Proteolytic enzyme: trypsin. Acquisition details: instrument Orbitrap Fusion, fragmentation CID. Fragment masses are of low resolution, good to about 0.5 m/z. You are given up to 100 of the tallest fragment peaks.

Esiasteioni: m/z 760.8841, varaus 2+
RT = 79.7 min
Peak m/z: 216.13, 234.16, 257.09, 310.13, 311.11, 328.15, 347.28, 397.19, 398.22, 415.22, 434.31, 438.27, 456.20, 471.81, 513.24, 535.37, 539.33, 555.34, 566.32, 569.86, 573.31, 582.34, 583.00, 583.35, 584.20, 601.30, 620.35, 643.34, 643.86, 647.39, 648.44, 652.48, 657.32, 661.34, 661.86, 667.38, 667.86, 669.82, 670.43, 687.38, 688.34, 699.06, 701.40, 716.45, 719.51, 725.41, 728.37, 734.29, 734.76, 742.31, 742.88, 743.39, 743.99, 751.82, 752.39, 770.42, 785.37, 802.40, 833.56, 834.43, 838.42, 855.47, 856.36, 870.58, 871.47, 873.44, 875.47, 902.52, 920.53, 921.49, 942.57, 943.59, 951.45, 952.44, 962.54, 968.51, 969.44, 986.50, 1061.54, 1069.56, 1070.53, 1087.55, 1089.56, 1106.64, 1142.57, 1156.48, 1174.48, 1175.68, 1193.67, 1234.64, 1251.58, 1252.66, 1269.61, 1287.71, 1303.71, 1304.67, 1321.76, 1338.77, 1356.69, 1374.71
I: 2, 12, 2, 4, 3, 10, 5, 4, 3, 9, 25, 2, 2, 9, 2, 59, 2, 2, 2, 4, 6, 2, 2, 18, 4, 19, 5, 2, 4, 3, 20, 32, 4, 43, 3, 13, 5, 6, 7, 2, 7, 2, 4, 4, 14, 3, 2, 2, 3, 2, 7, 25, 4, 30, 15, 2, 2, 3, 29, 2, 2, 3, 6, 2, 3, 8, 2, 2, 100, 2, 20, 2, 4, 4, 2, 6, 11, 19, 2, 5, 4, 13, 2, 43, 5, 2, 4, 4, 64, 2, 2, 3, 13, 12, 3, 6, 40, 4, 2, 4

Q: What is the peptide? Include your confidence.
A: AQQSWSNAITSISK
Probability correct: 0.99

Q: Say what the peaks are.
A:
y2	234.16
y3	347.28
y4	434.31
y5	535.37
y6	648.44
y7	719.51
y8	833.56
y9	920.53
y10	1106.64
y11	1193.67
y12	1321.76
y12++	661.34
y13++	725.41
b3	328.15
b4	415.22
b5	601.30
b6	688.34
b7	802.40
b8	873.44
b9	986.50
b10	1087.55
b12	1287.71
b13	1374.71
y7-H2O	701.40
y9-H2O	902.52
y11-H2O	1175.68
y12-H2O	1303.71
y12-NH3	1304.67
y12-H2O++	652.48
b3-H2O	310.13
b4-H2O	397.19
b5-H2O	583.35
b6-H2O	670.43
b7-NH3	785.37
b8-H2O	855.47
b8-NH3	856.36
b9-H2O	968.51
b9-NH3	969.44
b10-H2O	1069.56
b12-H2O	1269.61
b13-H2O	1356.69
a5	573.31
p-H2O++	751.82
y8 isotope	834.43
y9 isotope	921.49

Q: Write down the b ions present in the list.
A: b3, b4, b5, b6, b7, b8, b9, b10, b12 and b13.

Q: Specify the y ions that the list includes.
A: y2, y3, y4, y5, y6, y7, y8, y9, y10, y11, y12 and y13.

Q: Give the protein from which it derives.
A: Uncharacterized protein (AB1Y20_018234, A0AB34JRP0), residues 130 to 143; it is shared, with other genes numbering 2.